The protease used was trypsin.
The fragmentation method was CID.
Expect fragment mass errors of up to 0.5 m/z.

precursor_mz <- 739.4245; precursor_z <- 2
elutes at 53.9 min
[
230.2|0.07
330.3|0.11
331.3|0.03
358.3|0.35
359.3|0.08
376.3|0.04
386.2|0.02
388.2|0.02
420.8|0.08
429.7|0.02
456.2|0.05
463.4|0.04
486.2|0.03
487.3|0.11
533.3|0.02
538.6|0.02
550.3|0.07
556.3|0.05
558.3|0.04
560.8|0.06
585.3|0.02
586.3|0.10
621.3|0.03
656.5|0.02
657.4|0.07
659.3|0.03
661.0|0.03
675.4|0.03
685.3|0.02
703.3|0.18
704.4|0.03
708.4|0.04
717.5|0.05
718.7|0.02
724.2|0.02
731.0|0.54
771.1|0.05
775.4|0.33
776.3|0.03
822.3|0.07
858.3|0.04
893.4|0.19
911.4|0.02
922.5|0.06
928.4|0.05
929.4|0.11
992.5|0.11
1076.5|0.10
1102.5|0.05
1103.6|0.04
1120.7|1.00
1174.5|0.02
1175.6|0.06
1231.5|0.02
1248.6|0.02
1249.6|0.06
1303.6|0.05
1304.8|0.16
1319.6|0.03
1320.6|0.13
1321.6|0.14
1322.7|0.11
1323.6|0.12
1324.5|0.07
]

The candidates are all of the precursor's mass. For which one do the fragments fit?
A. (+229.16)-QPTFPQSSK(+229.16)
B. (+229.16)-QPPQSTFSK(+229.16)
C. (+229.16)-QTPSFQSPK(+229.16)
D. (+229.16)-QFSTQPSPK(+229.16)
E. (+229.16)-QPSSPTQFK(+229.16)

A, i.e. (+229.16)-QPTFPQSSK(+229.16).

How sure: confident, 99%
Peak assignments: {"y8": 1120.7, "b1 or y1-H2O": 358.3, "y5": 775.4, "b4": 703.3, "a1": 330.3, "y3": 550.3, "y8++": 560.8, "y6": 922.5, "b3": 556.3, "b6": 928.4, "y2": 463.4, "y1": 376.3, "y5 iso1": 776.3, "a4": 675.4, "b4 iso1": 704.4, "y3-NH3": 533.3, "b4-H2O": 685.3, "b6-NH3": 911.4}